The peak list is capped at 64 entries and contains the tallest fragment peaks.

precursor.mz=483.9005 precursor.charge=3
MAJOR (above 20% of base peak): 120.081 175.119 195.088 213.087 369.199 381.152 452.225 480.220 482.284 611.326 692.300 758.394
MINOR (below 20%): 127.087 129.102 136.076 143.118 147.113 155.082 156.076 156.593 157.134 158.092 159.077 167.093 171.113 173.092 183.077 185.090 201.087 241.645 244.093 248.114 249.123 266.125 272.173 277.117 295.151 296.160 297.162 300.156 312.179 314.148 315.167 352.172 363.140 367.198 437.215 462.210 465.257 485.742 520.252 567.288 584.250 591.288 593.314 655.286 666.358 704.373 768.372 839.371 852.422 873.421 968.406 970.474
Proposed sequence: HGADVPDFELGHR
Assignment confidence: secure, 99%
Modifications: none | Elemental formula: C63H92N20O20 | Calculated monoisotopic mass: 1448.6797 Da | Share of listed intensity explained: 79% | Cleavages seen: 11 of 12 | Source protein: AMP dependent ligase (PTSG_05408, F2UAC6) | Species: Salpingoeca rosetta | Residues the ladder does not order: H1-G2
Assignments: imm F 120.081 | y(2)(2+) 156.593 | y(1)-NH3 158.092 | a(2) 167.093 | y(1) 175.119 | int(PD-CO) 185.090 | b(2) 195.088 | int(PD) 213.087 | y(4)(2+) 241.645 | int(GAD) 244.093 | b(3)-H2O 248.114 | int(FE-CO) 249.123 | b(3) 266.125 | int(FE) 277.117 | y(2)-NH3 295.151 | y(5)-H2O(2+) 297.162 | y(2) 312.179 | y(3)-NH3 352.172 | b(4)-H2O 363.140 | y(3) 369.199 | b(4) 381.152 | y(7)(2+) 437.215 | a(5) 452.225 | b(5)-H2O 462.210 | y(4)-NH3 465.257 | b(5) 480.220 | y(4) 482.284 | y(8)(2+) 485.742 | y(5)-H2O 593.314 | y(5) 611.326 | b(7) 692.300 | y(6) 758.394 | b(8) 839.371 | y(7) 873.421 | b(9) 968.406 | y(8) 970.474
Probable second peptide in the scan: LGEVGTFSR, 2+, precursor 483.26. Ions: b(2) 171.113 | b(3) 300.156 | y(5) 567.288 | y(6) 666.358 | y(8) 852.422

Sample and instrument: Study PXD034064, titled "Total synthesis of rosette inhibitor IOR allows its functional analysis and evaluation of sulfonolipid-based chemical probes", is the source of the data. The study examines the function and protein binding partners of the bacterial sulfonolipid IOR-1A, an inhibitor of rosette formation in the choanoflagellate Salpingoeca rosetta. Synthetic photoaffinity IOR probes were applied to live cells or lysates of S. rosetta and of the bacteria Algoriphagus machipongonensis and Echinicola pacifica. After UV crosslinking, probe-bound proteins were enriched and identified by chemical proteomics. Enzyme used for proteolysis: trypsin.